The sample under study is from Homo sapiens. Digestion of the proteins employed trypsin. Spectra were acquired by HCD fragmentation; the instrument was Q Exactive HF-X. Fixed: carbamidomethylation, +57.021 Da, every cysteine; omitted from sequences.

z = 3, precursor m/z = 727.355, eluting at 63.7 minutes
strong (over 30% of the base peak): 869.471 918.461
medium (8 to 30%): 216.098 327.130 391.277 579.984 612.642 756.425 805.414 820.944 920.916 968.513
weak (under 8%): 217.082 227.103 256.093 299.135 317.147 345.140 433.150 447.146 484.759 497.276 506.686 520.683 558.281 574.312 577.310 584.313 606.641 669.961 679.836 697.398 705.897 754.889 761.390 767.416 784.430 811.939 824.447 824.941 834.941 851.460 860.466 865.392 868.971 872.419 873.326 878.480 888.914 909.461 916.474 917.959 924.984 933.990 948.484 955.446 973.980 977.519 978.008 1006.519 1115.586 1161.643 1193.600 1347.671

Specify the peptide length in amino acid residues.
Residue count: 20.

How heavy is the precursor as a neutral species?
Computed: 2179.043 Da. Method: (m/z − 1.00728) × 3.

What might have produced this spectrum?
1. AGSEPETSR[Label:13C(6)]PSPLGSYS[Phospho]PIR[Label:13C(6)]: 95%

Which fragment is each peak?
{"y16-H3PO4²⁺": 869.471, "y16²⁺": 918.461, "b4-H2O": 327.130, "y3": 391.277, "b3": 216.098, "y14-H3PO4²⁺": 756.425, "y14²⁺": 805.414, "y15-H3PO4²⁺": 820.944, "internal-SE": 217.082, "y7-H3PO4": 767.416, "y7": 865.392, "y16-H2O²⁺": 909.461, "b4": 345.140, "a4": 317.147, "internal-EP": 227.103, "y17-H3PO4²⁺": 933.990, "y11-H3PO4": 1161.643, "y13-H3PO4²⁺": 705.897, "y4": 558.281, "y13²⁺": 754.889, "y17-H2O²⁺": 973.980}